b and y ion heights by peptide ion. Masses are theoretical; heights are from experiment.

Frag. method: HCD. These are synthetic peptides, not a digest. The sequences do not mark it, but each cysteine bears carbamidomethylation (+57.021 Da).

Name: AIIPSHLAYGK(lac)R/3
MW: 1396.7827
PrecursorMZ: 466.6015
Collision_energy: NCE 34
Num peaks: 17
175.119 310 y1
185.128 402 b2
298.213 14 b3
375.235 25 y2
402.242 15 b8++
432.257 162 y3
458.754 429 y7++
502.270 156 y8++
550.796 375 y9++
595.320 360 y4
607.338 88 y10++
619.356 19 b6
666.357 999 y5
779.441 831 y6
916.500 160 y7
1003.532 274 y8
1100.585 89 y9

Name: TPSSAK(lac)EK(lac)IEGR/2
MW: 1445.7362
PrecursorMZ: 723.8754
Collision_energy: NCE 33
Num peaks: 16
175.119 440 y1
199.108 353 b2
232.140 353 y2
286.140 130 b3
361.183 297 y3
373.172 83 b4
444.209 70 b5
474.267 262 y4
673.352 494 y11++
674.383 381 y5
773.368 46 b7
803.426 681 y6
1003.542 756 y7
1074.579 587 y8
1161.611 601 y9
1248.643 999 y10

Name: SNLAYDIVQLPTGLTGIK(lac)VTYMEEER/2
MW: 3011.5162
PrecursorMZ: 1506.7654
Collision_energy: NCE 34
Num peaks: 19
175.119 190 y1
202.082 144 b2
315.166 298 b3
386.203 270 b4
433.204 79 y3
549.267 80 b5
664.294 156 b6
693.287 66 y5
777.378 165 b7
856.351 91 y6
876.446 116 b8
957.398 233 y7
1056.467 115 y8
1117.589 65 b10
1256.583 130 y9
1426.688 135 y11
1527.736 131 y12
1697.841 94 y14
1895.942 999 y16

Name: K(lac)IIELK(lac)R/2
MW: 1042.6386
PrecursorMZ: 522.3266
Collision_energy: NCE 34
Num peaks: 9
175.119 116 y1
314.207 158 b2
375.235 35 y2
427.292 28 b3
488.319 124 y3
556.334 12 b4
617.362 266 y4
730.446 999 y5
843.530 207 y6

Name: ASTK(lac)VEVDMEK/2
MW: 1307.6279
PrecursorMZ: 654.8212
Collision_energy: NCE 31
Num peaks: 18
147.113 332 y1
159.076 239 b2
276.155 201 y2
407.196 229 y3
460.240 82 b4
517.247 32 b9++
522.223 292 y4
525.263 135 y8++
559.309 18 b5
575.787 175 y9++
619.303 30 y10++
621.291 294 y5
750.334 717 y6
849.402 999 y7
902.447 6 b8
1049.518 326 y8
1150.566 146 y9
1237.598 18 y10